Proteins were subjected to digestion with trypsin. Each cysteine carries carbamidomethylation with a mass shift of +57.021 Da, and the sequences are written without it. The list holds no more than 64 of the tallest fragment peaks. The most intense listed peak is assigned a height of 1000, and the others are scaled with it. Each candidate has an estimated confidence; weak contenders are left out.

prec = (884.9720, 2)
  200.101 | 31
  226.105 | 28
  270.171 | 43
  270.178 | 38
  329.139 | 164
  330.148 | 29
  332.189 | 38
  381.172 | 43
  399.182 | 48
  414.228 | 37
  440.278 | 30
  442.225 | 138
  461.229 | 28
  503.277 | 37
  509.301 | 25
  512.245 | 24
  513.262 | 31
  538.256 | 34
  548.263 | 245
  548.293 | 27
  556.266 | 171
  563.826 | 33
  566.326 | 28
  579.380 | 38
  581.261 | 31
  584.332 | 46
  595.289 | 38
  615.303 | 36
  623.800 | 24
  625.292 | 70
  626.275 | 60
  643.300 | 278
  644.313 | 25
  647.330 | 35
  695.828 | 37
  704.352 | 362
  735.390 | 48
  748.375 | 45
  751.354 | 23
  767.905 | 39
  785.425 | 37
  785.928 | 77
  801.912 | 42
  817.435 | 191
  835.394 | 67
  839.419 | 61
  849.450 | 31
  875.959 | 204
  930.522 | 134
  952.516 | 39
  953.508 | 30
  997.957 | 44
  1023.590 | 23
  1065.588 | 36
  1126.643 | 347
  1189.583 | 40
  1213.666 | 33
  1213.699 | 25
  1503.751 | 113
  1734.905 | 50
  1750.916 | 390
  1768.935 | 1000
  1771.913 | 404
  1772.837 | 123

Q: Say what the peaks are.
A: 200.101: b2 | 270.178: internal LGV | 329.139: b3 | 332.189: y4 | 414.228: a4 | 442.225: b4 | 461.229: y5 | 538.256: b5-H2O | 548.263: y6 | 556.266: b5 | 563.826: y12^2 | 579.380: internal PVILGV | 615.303: a6 | 625.292: b6-H2O | 626.275: b6-NH3 | 643.300: b6 | 647.330: y7 | 704.352: y8 | 785.425: y16^2 | 817.435: y9 | 839.419: b8 | 849.450: y17^2 | 875.959: prec-H2O^2 | 930.522: y10 | 952.516: b9 | 1065.588: b10 | 1126.643: y12 | 1213.666: y13 | 1768.935: prec

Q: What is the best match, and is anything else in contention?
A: AQELNSPVILGVSEGAGK
Est. probability: 0.99

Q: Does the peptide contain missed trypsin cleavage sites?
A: No site was missed.

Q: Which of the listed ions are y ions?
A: y4, y5, y6, y7, y8, y9, y10, y12, y13, y16 and y17.